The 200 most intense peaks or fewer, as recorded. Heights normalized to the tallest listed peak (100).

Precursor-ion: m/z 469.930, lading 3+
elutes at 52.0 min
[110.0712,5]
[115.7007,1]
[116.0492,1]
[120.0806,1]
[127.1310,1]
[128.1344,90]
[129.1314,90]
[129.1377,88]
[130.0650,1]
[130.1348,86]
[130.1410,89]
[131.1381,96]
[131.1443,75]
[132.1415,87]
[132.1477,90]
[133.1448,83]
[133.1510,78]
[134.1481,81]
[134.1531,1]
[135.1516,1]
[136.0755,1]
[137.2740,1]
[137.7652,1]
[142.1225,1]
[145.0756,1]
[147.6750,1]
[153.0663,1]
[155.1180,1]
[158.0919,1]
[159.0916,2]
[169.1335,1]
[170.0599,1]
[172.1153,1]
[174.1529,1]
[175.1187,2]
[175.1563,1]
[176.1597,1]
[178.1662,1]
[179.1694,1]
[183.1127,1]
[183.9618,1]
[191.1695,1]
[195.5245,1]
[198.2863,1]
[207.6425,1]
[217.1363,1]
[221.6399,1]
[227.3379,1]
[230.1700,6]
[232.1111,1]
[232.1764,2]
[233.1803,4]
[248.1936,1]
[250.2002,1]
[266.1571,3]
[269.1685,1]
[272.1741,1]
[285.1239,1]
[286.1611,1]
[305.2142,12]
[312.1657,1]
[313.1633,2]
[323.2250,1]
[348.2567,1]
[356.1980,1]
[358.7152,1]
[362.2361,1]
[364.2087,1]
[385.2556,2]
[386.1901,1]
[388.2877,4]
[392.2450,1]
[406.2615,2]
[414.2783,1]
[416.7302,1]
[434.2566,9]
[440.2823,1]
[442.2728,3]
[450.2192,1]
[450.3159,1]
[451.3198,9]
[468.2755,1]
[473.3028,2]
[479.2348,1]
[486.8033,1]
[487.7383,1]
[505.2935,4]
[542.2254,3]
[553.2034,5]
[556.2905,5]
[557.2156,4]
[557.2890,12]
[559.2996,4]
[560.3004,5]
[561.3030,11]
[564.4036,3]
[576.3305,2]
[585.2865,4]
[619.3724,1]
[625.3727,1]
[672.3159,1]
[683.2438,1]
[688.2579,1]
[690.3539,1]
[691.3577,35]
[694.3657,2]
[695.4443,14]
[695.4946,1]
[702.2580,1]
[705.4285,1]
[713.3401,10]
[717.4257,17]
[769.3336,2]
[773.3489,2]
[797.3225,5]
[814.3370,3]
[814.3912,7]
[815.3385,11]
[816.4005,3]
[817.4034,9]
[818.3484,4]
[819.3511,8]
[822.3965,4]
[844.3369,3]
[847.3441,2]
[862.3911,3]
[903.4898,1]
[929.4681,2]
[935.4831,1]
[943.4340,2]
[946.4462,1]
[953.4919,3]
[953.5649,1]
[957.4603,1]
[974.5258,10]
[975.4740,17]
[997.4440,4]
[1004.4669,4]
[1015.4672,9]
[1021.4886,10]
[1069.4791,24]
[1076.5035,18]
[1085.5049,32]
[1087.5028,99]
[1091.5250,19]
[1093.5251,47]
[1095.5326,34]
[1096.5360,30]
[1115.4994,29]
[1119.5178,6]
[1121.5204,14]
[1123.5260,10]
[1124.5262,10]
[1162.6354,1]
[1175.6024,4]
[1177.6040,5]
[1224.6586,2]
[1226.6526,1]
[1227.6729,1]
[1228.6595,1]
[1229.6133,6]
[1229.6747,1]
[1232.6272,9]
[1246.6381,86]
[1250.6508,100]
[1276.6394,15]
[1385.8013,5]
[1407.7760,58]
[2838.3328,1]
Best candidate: (+304.21)-EAADMLK(+304.21), carrying a sodium ion in place of a proton (+21.982 Da) at an undetermined site [40%]
Observed mass: 1406.768 Da
Ion assignments: 127.1310 tag reporter; 128.1344 tag reporter; 129.1314 tag reporter; 129.1377 tag reporter; 130.1348 tag reporter; 130.1410 tag reporter; 131.1381 tag reporter; 131.1443 tag reporter; 132.1415 tag reporter; 132.1477 tag reporter; 133.1448 tag reporter; 133.1510 tag reporter; 134.1481 tag reporter; 134.1531 tag reporter; 135.1516 tag reporter; 305.2142 intact tag; 406.2615 a1; 416.7302 y4(2+); 434.2566 b1; 451.3198 y1; 505.2935 b2; 564.4036 y2; 576.3305 b3; 695.4443 y3; 713.3401 b4; 903.4898 y5; 929.4681 a6; 957.4603 b6; 974.5258 y6; 1407.7760 p

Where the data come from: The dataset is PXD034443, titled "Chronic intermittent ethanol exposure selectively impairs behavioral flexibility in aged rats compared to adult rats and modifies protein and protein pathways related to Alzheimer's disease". Derived from Rattus norvegicus. The sample was digested using trypsin. Data acquired on Q Exactive HF.